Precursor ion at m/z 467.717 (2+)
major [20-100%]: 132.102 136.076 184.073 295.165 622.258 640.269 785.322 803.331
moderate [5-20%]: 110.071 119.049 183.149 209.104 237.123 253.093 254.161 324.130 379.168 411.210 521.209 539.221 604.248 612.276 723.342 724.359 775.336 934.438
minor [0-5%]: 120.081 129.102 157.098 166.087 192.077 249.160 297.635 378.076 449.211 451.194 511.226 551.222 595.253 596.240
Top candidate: AHDGSATYL
Assignment confidence: 99%
Theoretical neutral mass: 933.4192 Da
Backbone bonds with an ion: 5 of 8
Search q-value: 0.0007
Source protein: Intraflagellar transport protein 25 homolog (IFT25, Q9Y547)
Residues: 107-115
Order not shown by the fragments: A1-H2, G4-A6
Fragment assignments: 110.071 H immonium | 132.102 y1 | 136.076 Y immonium | 209.104 b2 | 253.093 internal HD | 295.165 y2 | 324.130 b3 | 511.226 a6 | 521.209 b6-H2O | 539.221 b6 | 612.276 a7 | 622.258 b7-H2O | 640.269 b7 | 775.336 a8 | 785.322 b8-H2O | 803.331 b8

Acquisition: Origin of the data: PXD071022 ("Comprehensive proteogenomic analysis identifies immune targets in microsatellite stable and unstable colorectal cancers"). The sample was taken from Homo sapiens. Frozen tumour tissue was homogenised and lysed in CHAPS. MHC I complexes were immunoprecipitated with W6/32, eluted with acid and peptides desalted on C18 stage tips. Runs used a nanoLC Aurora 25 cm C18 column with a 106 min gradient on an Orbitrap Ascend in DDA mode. Recorded for this sample: material: primary tumor tissue (colon); clinical group: colorectal adenocarcinoma; extract: HLA class I peptides (W6/32 immunoprecipitation). Note that the peptides were measured with no protease digestion. Instrument: Orbitrap Ascend.